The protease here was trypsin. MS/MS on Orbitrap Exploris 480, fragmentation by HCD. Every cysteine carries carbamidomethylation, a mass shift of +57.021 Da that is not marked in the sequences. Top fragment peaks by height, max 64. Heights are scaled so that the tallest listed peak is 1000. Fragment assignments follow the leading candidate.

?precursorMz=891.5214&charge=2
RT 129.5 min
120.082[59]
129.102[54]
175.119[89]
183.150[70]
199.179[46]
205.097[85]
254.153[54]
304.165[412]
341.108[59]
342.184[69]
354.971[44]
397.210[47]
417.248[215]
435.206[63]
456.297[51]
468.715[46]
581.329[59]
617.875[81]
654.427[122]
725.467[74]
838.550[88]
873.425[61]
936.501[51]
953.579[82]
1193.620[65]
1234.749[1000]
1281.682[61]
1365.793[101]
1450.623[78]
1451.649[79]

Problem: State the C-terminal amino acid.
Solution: Arginine, i.e. R.

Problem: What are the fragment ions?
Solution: y1 at 175.119, y6 at 654.427, y7 at 725.467, y8 at 838.550, y9 at 953.579, y12 at 1234.749, y12++ at 617.875, y13 at 1365.793, b2 at 205.097, b3 at 304.165, b4 at 417.248, LMP internal at 342.184, PLAD internal at 397.210, PLADIA internal at 581.329, imm(F) at 120.082

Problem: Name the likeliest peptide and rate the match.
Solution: GFVLMPLADIAPGLLVR, 99%

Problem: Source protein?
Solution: 2-amino-4-hydroxy-6-hydroxymethyldihydropteridine pyrophosphokinase (RL2648, Q1MFY7, Rhizobium johnstonii), residues 127 to 143 (shared; other genes: 7).